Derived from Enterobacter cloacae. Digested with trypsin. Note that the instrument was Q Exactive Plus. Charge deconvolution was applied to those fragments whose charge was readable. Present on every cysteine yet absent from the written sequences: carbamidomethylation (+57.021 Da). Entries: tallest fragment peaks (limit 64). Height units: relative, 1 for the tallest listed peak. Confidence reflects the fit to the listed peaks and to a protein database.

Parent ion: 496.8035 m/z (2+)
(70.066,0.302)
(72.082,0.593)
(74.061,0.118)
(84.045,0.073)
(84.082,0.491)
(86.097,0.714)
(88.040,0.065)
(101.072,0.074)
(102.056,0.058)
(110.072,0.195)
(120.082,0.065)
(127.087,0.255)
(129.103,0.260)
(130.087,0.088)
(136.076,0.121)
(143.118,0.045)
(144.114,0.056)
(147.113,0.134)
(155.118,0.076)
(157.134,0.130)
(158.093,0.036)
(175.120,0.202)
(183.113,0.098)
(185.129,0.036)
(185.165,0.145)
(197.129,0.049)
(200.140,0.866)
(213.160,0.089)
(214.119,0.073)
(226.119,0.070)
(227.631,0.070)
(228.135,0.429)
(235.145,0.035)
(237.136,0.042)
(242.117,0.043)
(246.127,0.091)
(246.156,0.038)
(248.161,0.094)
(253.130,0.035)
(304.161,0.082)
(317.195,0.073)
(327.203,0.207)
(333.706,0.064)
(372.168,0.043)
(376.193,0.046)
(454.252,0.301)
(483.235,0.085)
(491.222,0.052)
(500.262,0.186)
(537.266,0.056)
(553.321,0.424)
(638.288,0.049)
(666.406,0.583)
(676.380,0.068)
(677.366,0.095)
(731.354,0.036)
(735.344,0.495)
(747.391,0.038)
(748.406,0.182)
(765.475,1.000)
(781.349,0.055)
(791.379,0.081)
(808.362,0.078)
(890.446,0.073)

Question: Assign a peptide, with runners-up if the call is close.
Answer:
1. NIVLVHAAR - secure, 99%

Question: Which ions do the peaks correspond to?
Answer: 175.12 -> y1 +R | 246.16 -> y2 +A | 317.20 -> y3 +A | 454.25 -> y4 +H | 227.63 -> y4(2+) | 553.32 -> y5 +V | 666.41 -> y6 +L | 333.71 -> y6(2+) | 765.48 -> y7 +V | 228.14 -> b2 +NI | 327.20 -> b3 +V | 158.09 -> y1-NH3 | 200.14 -> a2 | 185.17 -> internal IV-CO | 213.16 -> internal IV | 237.14 -> internal VH | 72.08 -> imm(V) | 86.10 -> imm(L/I) | 110.07 -> imm(H)